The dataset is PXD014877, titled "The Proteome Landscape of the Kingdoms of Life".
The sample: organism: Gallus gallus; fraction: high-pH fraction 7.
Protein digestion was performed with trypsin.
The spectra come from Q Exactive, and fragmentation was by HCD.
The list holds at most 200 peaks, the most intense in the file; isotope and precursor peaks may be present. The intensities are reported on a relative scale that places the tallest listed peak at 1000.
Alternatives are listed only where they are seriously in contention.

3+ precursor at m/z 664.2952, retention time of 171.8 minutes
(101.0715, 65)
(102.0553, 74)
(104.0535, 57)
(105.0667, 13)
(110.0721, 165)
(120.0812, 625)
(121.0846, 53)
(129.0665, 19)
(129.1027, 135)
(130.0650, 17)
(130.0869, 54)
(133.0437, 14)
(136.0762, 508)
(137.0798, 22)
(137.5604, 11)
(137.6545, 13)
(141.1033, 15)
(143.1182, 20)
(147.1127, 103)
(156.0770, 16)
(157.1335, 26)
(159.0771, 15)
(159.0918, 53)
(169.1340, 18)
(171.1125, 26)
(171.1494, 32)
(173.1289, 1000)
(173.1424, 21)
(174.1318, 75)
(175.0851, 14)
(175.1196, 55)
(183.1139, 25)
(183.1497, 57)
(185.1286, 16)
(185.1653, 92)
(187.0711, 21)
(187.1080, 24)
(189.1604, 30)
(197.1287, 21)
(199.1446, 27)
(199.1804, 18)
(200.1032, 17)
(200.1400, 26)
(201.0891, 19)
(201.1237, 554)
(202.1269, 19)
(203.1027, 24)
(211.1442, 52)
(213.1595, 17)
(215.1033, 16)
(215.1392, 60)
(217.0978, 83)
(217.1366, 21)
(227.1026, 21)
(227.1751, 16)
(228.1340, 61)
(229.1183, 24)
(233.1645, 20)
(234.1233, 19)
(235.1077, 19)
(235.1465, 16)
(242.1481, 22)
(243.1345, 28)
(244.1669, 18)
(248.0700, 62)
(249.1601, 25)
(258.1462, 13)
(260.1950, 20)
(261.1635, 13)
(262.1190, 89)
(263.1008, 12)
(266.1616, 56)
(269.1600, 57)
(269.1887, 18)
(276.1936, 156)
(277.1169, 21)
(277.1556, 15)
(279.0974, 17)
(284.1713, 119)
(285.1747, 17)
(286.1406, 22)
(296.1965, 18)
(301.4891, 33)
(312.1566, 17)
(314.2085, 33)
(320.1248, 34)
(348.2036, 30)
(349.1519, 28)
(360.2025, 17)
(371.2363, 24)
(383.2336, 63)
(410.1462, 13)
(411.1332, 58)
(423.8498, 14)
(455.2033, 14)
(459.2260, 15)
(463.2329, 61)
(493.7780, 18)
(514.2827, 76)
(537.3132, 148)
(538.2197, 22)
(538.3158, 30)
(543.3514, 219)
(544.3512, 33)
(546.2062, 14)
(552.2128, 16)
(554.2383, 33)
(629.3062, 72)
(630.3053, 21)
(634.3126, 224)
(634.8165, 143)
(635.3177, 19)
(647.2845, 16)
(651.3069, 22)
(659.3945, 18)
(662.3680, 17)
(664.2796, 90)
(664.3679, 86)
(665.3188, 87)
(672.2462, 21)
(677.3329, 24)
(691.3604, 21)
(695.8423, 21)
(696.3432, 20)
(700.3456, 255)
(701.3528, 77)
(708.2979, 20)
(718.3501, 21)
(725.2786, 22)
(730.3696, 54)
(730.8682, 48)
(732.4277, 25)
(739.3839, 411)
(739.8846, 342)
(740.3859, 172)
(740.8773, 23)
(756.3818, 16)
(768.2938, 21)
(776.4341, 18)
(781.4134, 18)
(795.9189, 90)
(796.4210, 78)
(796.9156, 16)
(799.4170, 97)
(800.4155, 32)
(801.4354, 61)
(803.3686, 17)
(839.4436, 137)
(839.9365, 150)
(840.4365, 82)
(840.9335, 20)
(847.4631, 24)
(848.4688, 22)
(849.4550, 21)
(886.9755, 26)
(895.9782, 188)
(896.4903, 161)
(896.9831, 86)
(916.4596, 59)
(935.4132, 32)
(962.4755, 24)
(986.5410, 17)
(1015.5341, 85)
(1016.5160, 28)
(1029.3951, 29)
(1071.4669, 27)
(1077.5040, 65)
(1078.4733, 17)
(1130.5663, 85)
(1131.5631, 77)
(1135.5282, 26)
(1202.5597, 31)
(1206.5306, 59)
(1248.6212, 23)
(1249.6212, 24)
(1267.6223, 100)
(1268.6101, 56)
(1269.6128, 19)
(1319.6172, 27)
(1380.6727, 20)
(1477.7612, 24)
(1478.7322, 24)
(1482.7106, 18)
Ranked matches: {"FNSC(cam)YLEDYVADMVHK": "99%"}
PTMs: carbamidomethylation on C4; Formula: C88H127N21O28S2; Theoretical neutral mass: 1989.8601 Da; Precursor error: +1.8 ppm; Measured neutral mass: 1989.864 Da; Stretches of unproven order: F1-N2
Fragment annotation:
- immonium E, 102.0553
- immonium M, 104.0535
- immonium H, 110.0721
- immonium F, 120.0812
- immonium F 13C, 121.0846
- y1-H2O, 129.1027
- y1-NH3, 130.0869
- immonium C(cam), 133.0437
- immonium Y, 136.0762
- immonium Y 13C, 137.0798
- y1, 147.1127
- a2, 234.1233
- b2, 262.1190
- y2-H2O, 266.1616
- y2, 284.1713
- y2 13C, 285.1747
- internal VAD, 286.1406
- b3, 349.1519
- y3, 383.2336
- internal SC(cam)Y, 411.1332
- y4, 514.2827
- y5, 629.3062
- y5 13C, 630.3053
- y11-H2O++, 651.3069
- b5, 672.2462
- y6, 700.3456
- y6 13C, 701.3528
- b6-NH3, 768.2938
- y7-H2O, 781.4134
- y7, 799.4170
- y7 13C, 800.4155
- y8, 962.4755
- b8, 1029.3951
- y9, 1077.5040
- y10, 1206.5306
- y11, 1319.6172
- y12, 1482.7106